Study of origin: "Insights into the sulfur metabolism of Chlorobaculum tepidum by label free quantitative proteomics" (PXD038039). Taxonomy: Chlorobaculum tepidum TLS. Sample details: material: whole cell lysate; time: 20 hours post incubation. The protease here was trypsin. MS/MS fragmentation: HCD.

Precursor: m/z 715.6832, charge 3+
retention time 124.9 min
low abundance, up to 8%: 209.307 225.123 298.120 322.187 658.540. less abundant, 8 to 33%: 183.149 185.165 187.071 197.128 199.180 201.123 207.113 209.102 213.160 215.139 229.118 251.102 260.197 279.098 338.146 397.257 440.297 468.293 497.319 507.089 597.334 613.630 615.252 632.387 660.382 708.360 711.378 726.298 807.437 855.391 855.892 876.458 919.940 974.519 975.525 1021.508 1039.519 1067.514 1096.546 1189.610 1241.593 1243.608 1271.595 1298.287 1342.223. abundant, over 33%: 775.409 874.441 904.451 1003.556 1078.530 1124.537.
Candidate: RIGIGYDEYGFYNEAHLK (0.99)
Modified residues: none
Precursor error: -2.3 ppm
Explained intensity: 61%
Bond coverage: 13 of 17
From protein: Heterodisulfide reductase, subunit A (hdrA-2, Q8KD11)
Residues: 520-537
Organism: Chlorobaculum tepidum
Measured neutral mass: 2144.028 Da
Order not shown by the fragments: R1-I4, L17-K18
Labelled peaks: int(AH) 209.102, int(YD-CO) 251.102, y2 260.197, int(YD) 279.098, int(AHL) 322.187, int(EAH) 338.146, y3 397.257, b4 440.297, y4 468.293, b5 497.319, y5 597.334, a6 632.387, b6 660.382, y6 711.378, b7 775.409, y7 874.441, a8 876.458, b8 904.451, y8 1021.508, a9 1039.519, b9 1067.514, y9 1078.530, a10 1096.546, b10 1124.537, y10 1241.593, a11 1243.608, b11 1271.595